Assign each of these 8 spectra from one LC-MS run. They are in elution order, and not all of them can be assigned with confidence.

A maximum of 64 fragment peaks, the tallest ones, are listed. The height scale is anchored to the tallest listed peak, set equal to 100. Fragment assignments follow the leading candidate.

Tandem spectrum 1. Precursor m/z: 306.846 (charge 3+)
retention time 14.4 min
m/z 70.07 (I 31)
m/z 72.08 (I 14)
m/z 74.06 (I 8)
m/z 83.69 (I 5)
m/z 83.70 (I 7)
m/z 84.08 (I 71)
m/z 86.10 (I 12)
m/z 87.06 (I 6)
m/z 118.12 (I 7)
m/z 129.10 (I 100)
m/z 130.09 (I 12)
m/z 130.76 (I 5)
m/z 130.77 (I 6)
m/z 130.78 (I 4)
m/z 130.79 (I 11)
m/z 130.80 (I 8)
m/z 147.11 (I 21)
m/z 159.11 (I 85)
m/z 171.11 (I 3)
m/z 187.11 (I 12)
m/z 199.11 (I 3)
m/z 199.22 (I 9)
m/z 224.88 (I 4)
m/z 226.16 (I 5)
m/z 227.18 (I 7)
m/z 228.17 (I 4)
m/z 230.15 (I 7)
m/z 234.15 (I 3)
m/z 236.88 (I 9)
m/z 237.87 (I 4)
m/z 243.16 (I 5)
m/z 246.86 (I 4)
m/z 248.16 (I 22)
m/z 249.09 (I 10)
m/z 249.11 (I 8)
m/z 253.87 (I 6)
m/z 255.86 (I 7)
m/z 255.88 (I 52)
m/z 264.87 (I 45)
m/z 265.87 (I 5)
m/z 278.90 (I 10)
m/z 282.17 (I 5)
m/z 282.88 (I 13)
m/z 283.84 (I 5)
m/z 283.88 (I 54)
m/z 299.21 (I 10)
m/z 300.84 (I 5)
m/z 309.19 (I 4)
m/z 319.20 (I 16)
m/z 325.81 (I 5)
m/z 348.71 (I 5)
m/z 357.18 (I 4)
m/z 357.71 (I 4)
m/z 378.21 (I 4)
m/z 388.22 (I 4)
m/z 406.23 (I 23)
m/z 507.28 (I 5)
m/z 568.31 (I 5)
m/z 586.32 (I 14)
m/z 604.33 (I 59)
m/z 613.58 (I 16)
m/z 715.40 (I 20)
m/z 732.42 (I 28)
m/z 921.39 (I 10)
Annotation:
ion	m/z
y1-H2O	129.10
a2	159.11
K-NH3 immonium	84.08
y6	604.33
P immonium	70.07
y7	732.42
y4	406.23
y2	248.16
y1	147.11
y7-NH3	715.40
y3	319.20
y6-H2O	586.32
V immonium	72.08
b2	187.11
y1-NH3	130.09
y1^2+	74.06
y2-H2O	230.15
int. KP	226.16
y5	507.28
parent-H2O^3+	300.84
y7-H2O^2+	357.71
int. VK	228.17
y4-H2O	388.22
int. PTSA	357.18
int. PT	199.11
int. PT-CO	171.11
Proposed sequence: SVKPTSATK
Confidence: almost certain
Other possibilities: none
Formula: C39H71N11O14 | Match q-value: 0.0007

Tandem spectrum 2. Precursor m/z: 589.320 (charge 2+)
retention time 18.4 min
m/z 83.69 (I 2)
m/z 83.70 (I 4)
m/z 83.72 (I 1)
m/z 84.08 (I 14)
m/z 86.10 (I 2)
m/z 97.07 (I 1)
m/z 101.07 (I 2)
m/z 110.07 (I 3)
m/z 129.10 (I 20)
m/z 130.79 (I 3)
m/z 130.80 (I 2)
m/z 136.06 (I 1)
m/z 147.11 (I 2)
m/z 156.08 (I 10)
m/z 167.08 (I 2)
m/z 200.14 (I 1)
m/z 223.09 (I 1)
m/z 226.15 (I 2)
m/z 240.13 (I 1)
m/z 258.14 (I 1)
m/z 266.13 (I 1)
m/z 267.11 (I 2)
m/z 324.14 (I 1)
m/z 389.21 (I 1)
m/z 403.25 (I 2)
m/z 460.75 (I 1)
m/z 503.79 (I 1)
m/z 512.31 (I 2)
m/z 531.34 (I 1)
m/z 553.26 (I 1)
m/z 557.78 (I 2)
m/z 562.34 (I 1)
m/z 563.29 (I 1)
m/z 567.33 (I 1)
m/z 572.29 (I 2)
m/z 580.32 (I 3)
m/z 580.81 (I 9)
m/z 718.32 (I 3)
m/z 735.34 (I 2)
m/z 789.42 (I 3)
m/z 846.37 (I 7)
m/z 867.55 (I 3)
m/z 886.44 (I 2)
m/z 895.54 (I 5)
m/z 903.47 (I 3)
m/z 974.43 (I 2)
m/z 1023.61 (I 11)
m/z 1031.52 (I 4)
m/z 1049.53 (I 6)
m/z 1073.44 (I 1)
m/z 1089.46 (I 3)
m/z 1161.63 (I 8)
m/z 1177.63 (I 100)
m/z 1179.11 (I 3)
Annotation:
ion	m/z
parent	1177.63
y1-H2O	129.10
K-NH3 immonium	84.08
parent-NH3^2+	580.81
b8	1031.52
b6	789.42
parent-H2O^2+	580.32
b7	903.47
b7-NH3	886.44
y1	147.11
Q immonium	101.07
b3	403.25
y2-NH3	258.14
y3	389.21
b4	531.34
Proposed sequence: RVFKEENQK
Confidence: highly likely
Other possibilities: none
Formula: C51H84N16O16 | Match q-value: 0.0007

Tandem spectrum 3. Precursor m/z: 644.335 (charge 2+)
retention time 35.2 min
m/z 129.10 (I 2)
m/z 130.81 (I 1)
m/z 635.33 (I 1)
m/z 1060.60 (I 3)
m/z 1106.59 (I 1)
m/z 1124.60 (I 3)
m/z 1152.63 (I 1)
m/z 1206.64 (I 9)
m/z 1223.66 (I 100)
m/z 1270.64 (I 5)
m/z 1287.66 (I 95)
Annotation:
ion	m/z
parent	1287.66
parent-H2O^2+	635.33
b8	1106.59
Proposed sequence: RM[+15.9949]NKRQLYY
Confidence: about even
Other possibilities: none

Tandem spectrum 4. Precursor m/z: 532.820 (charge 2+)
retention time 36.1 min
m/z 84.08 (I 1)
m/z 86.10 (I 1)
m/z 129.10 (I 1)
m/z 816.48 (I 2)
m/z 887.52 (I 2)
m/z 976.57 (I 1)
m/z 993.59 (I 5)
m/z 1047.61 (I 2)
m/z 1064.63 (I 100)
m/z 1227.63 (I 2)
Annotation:
ion	m/z
parent	1064.63
y10	993.59
b9-NH3	887.52
b8-NH3	816.48
y10-NH3	976.57
L/I immonium	86.10
Proposed sequence: APRAPRALAAA
Confidence: about even
Other possibilities: none

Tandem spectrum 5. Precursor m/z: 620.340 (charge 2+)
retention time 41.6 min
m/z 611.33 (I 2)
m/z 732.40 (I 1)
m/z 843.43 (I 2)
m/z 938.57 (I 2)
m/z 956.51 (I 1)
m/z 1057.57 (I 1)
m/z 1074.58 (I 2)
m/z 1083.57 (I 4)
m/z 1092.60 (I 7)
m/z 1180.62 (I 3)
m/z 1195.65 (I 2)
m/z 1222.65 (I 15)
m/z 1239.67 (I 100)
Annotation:
ion	m/z
parent	1239.67
y9	1083.57
b7-NH3	843.43
parent-H2O^2+	611.33
b9	1074.58
b8-NH3	956.51
b9-NH3	1057.57
b6	732.40
Proposed sequence: RPANHRQLTF
Confidence: highly likely
Other possibilities: none
Formula: C54H86N20O14 | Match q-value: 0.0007

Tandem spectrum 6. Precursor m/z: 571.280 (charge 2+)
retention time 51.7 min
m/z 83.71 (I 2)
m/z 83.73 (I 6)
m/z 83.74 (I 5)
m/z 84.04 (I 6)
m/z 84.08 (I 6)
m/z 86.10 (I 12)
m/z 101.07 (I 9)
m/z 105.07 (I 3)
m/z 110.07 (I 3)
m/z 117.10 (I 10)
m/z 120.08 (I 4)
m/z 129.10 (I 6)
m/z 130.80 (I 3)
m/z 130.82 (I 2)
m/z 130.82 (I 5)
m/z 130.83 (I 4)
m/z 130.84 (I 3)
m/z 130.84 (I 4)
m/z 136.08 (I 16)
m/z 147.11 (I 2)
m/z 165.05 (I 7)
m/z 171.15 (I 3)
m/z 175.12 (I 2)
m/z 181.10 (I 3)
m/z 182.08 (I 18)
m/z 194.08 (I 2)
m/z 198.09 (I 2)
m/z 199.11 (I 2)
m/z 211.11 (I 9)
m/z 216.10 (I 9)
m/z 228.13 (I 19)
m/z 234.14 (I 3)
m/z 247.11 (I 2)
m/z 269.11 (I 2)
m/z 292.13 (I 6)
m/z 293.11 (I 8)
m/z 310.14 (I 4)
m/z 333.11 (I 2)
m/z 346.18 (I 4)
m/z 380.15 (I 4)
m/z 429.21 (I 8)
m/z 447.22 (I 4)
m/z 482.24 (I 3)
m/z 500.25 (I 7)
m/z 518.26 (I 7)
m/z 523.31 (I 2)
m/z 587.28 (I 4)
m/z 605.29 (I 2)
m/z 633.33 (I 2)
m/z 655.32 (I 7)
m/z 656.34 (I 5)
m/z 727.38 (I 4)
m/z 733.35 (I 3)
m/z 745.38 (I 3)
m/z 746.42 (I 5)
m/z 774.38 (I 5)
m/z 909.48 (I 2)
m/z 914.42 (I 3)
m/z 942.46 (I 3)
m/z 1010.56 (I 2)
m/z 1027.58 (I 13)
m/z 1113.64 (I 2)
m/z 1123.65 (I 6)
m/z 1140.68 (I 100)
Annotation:
ion	m/z
b2	228.13
y1	182.08
Y immonium	136.08
b2-NH3	211.11
Q immonium	101.07
y2-NH3	293.11
int. PTFTA	518.26
y2-H2O	292.13
Q-NH3 immonium	84.04
b6-H2O	656.34
int. PTFT	447.22
b7-H2O	727.38
y3-NH3	380.15
y2	310.14
F immonium	120.08
int. PTF	346.18
b9-H2O	942.46
y8	914.42
b7	745.38
int. PTFTAS	605.29
Proposed sequence: VQPTFTASQY
Confidence: highly likely
Other possibilities: none
Formula: C52H76N12O17 | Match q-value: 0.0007

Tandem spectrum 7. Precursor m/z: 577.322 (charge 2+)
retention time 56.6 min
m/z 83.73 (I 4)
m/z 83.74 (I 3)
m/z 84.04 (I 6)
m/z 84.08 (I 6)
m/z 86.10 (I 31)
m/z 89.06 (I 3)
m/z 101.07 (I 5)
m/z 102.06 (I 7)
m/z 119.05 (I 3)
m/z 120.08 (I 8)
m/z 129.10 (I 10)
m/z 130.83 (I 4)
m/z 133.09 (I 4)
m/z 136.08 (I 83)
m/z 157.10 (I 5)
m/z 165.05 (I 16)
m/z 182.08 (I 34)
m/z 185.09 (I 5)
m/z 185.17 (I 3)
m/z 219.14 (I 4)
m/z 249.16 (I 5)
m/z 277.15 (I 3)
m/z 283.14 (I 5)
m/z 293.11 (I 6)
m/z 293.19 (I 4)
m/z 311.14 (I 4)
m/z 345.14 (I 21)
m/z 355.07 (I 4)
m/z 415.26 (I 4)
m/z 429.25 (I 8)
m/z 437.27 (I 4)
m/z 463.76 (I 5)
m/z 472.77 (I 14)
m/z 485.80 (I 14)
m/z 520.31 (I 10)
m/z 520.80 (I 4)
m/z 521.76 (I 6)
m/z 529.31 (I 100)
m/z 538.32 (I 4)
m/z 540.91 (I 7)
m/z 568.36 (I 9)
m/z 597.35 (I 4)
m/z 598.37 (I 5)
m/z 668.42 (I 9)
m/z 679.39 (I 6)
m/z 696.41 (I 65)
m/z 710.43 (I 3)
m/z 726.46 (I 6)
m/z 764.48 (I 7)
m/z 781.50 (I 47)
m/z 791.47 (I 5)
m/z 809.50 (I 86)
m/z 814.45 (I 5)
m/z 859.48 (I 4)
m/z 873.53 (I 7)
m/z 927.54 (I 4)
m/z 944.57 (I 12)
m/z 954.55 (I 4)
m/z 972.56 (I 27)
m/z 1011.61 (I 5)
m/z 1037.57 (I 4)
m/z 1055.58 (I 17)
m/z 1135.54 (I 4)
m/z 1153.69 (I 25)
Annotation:
ion	m/z
b7	809.50
Y immonium	136.08
b6	696.41
a7	781.50
y1	182.08
L/I immonium	86.10
b8	972.56
y2	345.14
a8	944.57
a6	668.42
b5	568.36
Q-NH3 immonium	84.04
b6-NH3	679.39
Q immonium	101.07
int. LY-CO	249.16
b8-H2O	954.55
a2	185.17
int. LY	277.15
Proposed sequence: VLRAQQLYY
Confidence: almost certain
Other possibilities: none
Formula: C54H84N14O14 | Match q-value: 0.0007

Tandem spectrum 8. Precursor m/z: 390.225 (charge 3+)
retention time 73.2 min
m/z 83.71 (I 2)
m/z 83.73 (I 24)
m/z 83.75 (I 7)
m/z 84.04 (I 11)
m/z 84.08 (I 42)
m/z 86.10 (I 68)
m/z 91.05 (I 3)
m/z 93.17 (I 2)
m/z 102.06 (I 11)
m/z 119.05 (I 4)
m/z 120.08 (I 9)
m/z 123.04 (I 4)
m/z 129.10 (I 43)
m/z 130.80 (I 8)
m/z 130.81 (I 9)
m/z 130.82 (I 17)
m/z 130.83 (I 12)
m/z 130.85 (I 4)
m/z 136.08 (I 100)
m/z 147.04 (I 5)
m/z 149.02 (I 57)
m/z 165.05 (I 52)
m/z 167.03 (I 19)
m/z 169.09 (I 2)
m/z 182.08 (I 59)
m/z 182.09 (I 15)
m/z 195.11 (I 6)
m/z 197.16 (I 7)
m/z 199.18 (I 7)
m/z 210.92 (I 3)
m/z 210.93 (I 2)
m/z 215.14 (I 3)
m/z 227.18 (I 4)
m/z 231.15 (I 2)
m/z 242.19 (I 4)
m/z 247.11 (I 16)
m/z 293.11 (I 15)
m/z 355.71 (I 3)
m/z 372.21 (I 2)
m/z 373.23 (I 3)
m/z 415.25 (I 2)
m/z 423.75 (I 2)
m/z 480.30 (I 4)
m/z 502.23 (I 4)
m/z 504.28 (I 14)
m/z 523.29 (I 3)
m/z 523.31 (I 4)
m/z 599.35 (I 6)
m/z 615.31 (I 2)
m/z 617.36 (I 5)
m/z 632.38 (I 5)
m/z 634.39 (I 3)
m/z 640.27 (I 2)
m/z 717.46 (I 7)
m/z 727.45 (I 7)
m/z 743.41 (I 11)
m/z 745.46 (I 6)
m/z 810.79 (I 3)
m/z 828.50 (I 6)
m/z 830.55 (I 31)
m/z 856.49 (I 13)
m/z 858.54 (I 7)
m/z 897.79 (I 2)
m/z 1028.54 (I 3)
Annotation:
ion	m/z
Y immonium	136.08
L/I immonium	86.10
y1	182.08
K-NH3 immonium	84.08
a7	830.55
y2-H2O	293.11
b4	504.28
E immonium	102.06
E-H2O immonium	84.04
F immonium	120.08
a6	717.46
b7	858.54
b6-H2O	727.45
b6	745.46
b5	632.38
b2	242.19
b6^2+	373.23
Proposed sequence: KLFDKLLEY
Confidence: almost certain
Other possibilities: none
Formula: C57H89N11O15 | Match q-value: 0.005

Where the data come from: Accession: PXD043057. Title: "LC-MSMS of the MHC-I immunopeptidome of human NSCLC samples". Organism of origin: Homo sapiens. Conditions of this sample: material: lung tumor tissue; clinical group: non-small cell lung carcinoma; extract: MHC class I immunoprecipitation (W6/32), eluted peptides. There was no protease digestion in this experiment. MS/MS acquired on orbitrap.